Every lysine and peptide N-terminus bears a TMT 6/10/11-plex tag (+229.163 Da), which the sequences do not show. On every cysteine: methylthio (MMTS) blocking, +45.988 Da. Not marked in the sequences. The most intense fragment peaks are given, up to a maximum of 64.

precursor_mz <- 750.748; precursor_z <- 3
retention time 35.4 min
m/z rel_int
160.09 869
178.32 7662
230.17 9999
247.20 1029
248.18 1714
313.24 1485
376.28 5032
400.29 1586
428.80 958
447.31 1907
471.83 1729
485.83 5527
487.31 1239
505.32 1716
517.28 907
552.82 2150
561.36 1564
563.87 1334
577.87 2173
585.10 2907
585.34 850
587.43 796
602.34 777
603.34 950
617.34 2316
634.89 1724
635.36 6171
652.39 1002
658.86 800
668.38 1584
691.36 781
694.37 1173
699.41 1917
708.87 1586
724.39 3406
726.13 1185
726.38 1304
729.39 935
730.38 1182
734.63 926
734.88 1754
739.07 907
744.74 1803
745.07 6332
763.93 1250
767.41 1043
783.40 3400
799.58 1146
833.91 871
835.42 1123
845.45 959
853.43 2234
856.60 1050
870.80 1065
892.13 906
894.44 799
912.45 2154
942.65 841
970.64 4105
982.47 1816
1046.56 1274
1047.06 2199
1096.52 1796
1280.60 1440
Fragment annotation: y1 +K 376.28, y2 +A 447.31, y3 +N 561.36, y4 +M[+31.9898] 724.39, y5 +E 853.43, y6 +E 982.47, y7 +N 1096.52, y9 +PS 1280.60, b1 +K 587.43, b3 +VL 799.58, b3²⁺ 400.29, b4 +G 856.60, b4²⁺ 428.80, b5 +N 970.64, b5²⁺ 485.83, b7²⁺ +PS 577.87, b8²⁺ +N 634.89, b9²⁺ +E 699.41, b10²⁺ +E 763.93, b11²⁺ +M[+31.9898] 845.45, y5-H2O 835.42, a5 942.65, precursor-H2O³⁺ 744.74, precursor-NH3³⁺ 745.07, cleaved tag 230.17
Ranked matches:
- KVLGNPSNEEM[+31.9898]NAK, 90%
Modified residues: dioxidation on M11; Formula: C87[13C]12H167N22[15N]3O31S; Monoisotopic mass: 2249.2294 Da; Cleavages seen: 11 of 13; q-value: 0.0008; Source protein: Myosin light chain 1/3, skeletal muscle isoform (Myl1, P05977); Position in protein: 87-100; Species: Mus musculus; Measured neutral mass: 2249.222 Da; Residues the ladder does not order: V2-L3, P6-S7

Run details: Material from Mus musculus was analysed. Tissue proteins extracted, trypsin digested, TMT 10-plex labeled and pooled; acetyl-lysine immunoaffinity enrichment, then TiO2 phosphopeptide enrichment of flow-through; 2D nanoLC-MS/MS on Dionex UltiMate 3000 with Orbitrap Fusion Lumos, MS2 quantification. Sample conditions: strain: C57BL/6J; material: quadriceps muscle; extract: TiO2 phosphopeptide enrichment (acetyl-lysine flow-through); sex: male; mixed groups: young, aged, aged + Corylin, pooled reference. Protein digestion was performed with trypsin. The data come from Orbitrap Fusion Lumos.